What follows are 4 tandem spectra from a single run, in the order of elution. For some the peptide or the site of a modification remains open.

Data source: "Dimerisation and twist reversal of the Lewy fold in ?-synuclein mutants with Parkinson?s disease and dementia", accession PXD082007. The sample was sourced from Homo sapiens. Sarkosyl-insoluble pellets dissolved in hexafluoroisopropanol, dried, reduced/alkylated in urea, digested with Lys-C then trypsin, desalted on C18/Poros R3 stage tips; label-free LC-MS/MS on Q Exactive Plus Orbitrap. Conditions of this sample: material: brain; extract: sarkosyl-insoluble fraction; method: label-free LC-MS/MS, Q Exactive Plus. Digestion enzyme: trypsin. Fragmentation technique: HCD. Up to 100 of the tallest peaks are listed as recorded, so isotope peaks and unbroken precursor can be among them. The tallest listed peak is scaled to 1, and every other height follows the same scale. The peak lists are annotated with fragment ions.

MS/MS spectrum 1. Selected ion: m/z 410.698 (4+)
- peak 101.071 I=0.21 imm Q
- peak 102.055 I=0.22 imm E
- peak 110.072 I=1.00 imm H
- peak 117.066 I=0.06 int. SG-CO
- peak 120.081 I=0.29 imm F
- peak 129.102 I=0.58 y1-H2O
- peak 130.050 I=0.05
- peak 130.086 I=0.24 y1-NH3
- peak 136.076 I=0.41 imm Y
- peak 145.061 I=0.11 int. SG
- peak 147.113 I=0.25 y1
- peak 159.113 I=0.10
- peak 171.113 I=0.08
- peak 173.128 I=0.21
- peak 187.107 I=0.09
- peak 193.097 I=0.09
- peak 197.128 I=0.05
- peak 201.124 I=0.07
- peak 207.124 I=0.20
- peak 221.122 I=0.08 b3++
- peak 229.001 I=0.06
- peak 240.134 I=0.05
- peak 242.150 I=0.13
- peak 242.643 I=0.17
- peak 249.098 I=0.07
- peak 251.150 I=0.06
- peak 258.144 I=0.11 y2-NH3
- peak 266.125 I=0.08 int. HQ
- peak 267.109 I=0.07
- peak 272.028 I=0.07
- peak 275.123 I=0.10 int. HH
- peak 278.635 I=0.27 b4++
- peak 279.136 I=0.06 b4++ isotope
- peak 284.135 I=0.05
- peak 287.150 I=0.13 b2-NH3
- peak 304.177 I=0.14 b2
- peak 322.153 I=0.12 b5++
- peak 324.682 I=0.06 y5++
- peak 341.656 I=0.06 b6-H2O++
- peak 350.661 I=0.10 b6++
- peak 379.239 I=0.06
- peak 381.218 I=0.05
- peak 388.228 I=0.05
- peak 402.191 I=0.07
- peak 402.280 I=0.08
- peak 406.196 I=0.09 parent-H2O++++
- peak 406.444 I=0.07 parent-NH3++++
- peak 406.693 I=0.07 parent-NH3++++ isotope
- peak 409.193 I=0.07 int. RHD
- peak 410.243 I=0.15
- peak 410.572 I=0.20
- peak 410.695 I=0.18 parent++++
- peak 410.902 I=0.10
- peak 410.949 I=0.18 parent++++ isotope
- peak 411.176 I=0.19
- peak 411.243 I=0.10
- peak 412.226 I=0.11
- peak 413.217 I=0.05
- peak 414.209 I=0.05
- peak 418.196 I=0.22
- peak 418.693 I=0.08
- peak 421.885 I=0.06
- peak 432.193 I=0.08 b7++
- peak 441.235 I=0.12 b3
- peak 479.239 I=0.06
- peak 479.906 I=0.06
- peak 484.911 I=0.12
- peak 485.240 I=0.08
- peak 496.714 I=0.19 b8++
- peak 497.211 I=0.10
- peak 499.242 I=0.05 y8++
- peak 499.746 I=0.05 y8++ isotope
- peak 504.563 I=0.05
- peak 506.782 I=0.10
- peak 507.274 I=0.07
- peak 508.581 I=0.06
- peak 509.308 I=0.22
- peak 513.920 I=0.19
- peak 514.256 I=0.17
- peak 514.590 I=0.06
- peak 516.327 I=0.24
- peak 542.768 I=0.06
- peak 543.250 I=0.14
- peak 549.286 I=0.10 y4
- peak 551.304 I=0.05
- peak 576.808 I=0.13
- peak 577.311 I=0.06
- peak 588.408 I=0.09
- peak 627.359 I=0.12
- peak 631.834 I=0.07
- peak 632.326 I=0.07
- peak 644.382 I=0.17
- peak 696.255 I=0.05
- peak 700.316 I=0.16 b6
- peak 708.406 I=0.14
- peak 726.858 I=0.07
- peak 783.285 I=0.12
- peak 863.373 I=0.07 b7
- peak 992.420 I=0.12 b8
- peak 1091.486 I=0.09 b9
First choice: FRHDSGYEVHHQK
Assignment confidence: 99%
Lower-ranked matches: none in contention

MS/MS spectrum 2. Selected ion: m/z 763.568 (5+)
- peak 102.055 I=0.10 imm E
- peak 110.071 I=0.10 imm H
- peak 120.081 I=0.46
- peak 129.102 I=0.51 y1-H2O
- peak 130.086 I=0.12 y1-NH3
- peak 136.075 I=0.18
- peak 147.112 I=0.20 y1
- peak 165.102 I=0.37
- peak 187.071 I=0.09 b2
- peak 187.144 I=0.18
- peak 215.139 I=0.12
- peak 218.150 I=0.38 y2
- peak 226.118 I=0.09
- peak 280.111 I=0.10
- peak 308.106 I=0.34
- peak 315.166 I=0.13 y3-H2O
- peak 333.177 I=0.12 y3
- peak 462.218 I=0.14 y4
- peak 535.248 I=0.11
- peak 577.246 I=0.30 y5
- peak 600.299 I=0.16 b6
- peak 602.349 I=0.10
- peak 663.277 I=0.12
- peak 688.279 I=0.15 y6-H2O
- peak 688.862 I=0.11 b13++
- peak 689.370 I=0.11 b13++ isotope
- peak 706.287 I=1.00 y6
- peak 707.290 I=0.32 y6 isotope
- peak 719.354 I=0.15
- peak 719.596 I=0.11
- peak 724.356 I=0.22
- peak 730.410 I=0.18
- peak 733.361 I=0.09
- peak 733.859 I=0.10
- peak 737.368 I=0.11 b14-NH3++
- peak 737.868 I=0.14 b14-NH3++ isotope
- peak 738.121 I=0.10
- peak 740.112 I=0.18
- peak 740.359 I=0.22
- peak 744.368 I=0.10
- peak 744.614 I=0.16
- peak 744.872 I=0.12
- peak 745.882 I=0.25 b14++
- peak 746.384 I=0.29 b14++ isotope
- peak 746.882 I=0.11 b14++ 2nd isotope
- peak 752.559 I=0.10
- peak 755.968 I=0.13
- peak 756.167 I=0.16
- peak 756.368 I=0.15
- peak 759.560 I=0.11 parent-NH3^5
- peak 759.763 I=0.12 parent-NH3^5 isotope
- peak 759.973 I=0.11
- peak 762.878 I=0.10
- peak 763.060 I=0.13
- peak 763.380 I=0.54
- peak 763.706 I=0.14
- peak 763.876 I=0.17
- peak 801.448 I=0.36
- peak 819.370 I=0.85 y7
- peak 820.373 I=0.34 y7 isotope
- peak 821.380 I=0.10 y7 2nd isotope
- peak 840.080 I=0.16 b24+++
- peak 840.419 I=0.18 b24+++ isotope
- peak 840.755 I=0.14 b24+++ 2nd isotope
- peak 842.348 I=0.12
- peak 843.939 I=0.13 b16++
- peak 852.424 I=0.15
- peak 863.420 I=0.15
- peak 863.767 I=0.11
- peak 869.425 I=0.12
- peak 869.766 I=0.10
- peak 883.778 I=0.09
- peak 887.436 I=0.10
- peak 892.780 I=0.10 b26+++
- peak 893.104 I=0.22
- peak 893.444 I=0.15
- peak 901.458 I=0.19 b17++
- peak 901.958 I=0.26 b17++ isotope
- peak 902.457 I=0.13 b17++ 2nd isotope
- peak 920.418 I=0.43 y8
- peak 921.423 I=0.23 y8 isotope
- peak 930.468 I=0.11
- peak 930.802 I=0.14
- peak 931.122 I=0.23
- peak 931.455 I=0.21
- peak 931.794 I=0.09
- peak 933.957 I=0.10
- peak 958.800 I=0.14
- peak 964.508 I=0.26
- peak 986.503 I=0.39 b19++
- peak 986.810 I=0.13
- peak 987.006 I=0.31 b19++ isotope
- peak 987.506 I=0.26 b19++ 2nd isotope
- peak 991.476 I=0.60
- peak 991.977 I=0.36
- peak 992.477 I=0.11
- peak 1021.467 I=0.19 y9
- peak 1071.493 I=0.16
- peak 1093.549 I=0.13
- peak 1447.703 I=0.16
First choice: ADGVKEPQTTVIHNPVDGIKESSDSANTTIEDEDAK picked at isotope +3
Assignment confidence: 70%
Lower-ranked matches: ADGVKEPQTTVIHNPVDGIKESSDSAN[Deamidated]TTIEDEDAK picked at isotope +2, 30%
A deamidated peptide is hard to tell from a heavier isotope of the unmodified one.

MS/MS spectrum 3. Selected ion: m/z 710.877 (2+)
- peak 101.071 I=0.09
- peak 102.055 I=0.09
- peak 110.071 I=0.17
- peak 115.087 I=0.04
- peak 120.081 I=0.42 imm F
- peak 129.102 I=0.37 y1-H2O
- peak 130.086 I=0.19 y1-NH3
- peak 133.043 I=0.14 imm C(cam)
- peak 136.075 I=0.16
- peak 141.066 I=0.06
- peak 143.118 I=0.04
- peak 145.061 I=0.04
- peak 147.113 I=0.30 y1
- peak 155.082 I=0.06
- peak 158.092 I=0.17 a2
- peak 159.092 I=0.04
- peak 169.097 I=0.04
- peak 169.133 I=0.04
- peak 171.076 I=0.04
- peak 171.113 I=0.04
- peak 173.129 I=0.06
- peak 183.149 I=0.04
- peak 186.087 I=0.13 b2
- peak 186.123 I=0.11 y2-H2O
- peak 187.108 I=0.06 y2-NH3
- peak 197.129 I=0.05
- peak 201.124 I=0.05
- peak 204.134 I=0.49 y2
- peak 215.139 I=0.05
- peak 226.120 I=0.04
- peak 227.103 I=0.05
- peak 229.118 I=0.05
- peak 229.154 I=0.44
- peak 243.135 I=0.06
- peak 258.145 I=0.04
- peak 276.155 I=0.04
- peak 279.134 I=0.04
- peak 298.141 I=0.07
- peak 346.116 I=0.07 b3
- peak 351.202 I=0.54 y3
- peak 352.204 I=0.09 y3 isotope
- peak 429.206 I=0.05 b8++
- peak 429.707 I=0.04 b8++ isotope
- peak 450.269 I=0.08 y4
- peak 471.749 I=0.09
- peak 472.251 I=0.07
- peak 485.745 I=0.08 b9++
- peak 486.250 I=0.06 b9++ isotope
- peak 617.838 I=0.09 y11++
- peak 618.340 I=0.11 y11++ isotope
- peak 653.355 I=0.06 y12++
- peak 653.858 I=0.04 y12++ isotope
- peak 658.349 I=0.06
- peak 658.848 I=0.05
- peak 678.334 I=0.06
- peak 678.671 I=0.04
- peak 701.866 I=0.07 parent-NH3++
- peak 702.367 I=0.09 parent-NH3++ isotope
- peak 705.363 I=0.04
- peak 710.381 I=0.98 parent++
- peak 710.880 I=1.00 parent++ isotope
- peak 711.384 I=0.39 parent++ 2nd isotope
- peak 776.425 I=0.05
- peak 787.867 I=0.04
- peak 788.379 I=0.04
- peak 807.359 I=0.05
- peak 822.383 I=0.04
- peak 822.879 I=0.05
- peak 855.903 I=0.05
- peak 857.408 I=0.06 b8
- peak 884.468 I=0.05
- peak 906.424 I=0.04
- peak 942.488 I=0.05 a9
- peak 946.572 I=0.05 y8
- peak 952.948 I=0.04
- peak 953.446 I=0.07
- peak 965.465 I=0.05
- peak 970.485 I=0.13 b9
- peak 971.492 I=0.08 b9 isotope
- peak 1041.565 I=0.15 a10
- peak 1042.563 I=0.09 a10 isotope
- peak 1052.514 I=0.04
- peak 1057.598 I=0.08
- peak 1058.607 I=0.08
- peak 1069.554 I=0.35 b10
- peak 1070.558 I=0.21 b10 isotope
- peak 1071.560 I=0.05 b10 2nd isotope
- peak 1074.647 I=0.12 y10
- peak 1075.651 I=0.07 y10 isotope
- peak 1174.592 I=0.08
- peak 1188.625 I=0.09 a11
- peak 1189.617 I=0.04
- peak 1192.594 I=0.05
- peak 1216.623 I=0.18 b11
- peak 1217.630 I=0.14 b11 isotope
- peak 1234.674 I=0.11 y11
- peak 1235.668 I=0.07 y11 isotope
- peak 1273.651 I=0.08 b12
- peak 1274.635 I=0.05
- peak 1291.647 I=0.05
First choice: NAC[Carbamidomethyl]GALRNLVFGK picked at isotope +1
Assignment confidence: 99%
Lower-ranked matches: none in contention

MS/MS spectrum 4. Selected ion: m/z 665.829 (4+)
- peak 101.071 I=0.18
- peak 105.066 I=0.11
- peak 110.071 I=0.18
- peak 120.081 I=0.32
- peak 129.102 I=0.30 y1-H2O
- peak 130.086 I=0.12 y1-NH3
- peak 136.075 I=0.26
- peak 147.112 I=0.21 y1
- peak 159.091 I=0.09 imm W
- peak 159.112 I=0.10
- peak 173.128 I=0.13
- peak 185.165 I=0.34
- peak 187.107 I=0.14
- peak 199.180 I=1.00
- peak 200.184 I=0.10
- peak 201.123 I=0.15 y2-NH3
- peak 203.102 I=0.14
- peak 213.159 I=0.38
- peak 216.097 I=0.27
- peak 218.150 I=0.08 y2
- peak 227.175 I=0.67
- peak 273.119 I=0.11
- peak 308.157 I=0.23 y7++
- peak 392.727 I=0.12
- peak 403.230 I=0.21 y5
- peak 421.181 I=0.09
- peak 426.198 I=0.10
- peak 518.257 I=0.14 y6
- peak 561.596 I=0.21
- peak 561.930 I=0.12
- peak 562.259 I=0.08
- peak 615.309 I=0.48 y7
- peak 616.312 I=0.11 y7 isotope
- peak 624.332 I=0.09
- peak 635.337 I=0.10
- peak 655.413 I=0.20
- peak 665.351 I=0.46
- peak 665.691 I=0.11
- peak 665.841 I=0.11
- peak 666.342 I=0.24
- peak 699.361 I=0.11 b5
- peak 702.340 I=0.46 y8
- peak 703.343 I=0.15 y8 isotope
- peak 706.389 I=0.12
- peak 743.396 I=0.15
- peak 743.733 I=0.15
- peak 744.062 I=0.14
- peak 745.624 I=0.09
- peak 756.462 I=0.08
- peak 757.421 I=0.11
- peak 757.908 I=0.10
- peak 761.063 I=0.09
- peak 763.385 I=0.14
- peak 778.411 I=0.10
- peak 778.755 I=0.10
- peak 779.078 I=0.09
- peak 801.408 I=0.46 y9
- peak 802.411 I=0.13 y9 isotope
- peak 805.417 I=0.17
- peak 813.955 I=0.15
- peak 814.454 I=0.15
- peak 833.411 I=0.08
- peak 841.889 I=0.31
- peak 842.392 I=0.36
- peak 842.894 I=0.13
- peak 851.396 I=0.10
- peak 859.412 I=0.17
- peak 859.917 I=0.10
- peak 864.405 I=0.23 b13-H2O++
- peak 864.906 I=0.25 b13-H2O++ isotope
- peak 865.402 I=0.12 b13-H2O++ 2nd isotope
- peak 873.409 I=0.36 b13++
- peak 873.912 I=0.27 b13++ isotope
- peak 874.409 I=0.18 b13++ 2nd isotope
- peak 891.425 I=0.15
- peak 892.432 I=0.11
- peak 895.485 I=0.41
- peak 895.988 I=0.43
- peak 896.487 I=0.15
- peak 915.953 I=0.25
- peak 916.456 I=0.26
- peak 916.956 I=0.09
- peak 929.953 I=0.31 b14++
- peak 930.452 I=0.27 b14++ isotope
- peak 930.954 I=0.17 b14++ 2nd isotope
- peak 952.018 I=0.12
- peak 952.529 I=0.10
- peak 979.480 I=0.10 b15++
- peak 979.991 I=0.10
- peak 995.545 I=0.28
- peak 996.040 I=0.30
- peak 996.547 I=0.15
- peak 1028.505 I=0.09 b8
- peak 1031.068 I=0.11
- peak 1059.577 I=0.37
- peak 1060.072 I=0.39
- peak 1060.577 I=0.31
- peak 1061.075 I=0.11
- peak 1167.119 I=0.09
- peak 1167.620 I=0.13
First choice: WIRENISEWRNC[Carbamidomethyl]TIVSPDAGGAK picked at isotope +1
Assignment confidence: 99%
Lower-ranked matches: none in contention